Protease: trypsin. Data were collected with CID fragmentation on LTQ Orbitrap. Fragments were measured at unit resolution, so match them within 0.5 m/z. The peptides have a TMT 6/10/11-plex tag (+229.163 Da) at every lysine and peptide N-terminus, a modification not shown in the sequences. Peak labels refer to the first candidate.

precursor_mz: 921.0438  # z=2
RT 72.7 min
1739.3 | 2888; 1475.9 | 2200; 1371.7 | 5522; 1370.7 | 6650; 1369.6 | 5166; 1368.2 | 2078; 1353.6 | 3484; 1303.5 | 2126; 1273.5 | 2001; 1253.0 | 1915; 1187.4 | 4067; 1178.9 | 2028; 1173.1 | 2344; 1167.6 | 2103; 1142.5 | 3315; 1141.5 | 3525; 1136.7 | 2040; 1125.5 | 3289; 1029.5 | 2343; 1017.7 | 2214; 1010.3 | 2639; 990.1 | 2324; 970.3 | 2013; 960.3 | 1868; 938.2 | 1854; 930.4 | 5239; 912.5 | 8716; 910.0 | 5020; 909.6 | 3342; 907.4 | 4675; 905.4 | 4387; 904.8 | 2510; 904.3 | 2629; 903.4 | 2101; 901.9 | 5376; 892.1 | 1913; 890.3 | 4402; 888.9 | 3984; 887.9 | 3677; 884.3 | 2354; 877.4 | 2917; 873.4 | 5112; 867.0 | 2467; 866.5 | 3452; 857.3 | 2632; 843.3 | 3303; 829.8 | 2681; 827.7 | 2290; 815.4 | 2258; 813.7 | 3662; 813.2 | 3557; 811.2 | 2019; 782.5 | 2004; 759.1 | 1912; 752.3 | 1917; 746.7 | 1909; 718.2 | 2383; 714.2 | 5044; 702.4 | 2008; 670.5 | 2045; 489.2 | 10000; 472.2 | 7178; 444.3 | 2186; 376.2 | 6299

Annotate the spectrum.
  376.2 y1
  489.2 y2
  1141.5 y8
  1369.6 y10
  472.2 b2
  813.2 b5
  815.4 y5-NH3
  444.3 a2

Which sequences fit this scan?
LEPMIVPDLDLK
Conf.: very high
Next best: none close

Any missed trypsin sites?
No.

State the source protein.
SEC23-interacting protein (SEC23IP, Q9Y6Y8), residues 831 to 842.

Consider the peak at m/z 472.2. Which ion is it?
m/z 472.2 is assigned as b2, that is, the first 2 residues (LE), charge 1+.